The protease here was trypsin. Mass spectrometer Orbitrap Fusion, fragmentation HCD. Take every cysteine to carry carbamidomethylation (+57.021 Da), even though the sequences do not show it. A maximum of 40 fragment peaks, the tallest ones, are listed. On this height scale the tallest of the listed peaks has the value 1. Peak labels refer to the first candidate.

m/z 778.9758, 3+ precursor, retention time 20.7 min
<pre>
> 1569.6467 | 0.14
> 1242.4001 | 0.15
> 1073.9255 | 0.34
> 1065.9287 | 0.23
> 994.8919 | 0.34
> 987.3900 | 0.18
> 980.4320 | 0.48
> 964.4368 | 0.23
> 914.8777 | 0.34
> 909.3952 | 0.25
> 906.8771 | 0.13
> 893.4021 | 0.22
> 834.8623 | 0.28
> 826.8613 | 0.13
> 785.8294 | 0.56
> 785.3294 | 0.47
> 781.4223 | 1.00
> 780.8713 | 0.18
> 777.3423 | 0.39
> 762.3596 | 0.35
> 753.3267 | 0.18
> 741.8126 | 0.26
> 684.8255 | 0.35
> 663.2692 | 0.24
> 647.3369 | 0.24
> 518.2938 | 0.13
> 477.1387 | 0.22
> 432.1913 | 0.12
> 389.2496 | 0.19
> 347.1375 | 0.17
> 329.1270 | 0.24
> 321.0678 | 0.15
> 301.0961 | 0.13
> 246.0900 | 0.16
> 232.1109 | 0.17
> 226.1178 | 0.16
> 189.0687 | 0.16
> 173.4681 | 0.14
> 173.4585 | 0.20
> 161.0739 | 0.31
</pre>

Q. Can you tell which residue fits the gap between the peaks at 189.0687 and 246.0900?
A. The interval measures 57.0213 and matches glycine (G), residue mass 57.0215.

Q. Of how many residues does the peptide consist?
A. Peptide length = 21 residues.

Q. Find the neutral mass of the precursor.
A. The value is 2333.906 Da, the product of (m/z − 1.00728) and 3.

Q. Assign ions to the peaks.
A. 161.0739 -> a2 | 189.0687 -> b2 | 246.0900 -> b3 | 321.0678 -> internal CC | 329.1270 -> b4-H2O | 347.1375 -> b4 | 389.2496 -> y3 | 518.2938 -> y4 | 647.3369 -> y5 | 741.8126 -> y13++ | 753.3267 -> y14-CH4SO++ | 762.3596 -> y6 | 785.3294 -> y14++ | 785.8294 -> y14++ iso1 | 834.8623 -> y15++ | 909.3952 -> y7 | 914.8777 -> y16++ | 980.4320 -> y8 | 994.8919 -> y17++ | 1073.9255 -> y19++ | 1242.4001 -> b12 | 1569.6467 -> y14

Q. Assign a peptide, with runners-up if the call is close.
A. GMGTCCVSGCGDIAM[Oxidation]DEENKK 99%

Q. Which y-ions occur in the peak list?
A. y3, y4, y5, y6, y7, y8, y13, y14, y15, y16, y17 and y19.

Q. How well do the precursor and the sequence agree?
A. The expected m/z is 778.9758, making the error 0.0 ppm.

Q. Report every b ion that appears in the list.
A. b2, b3, b4 and b12.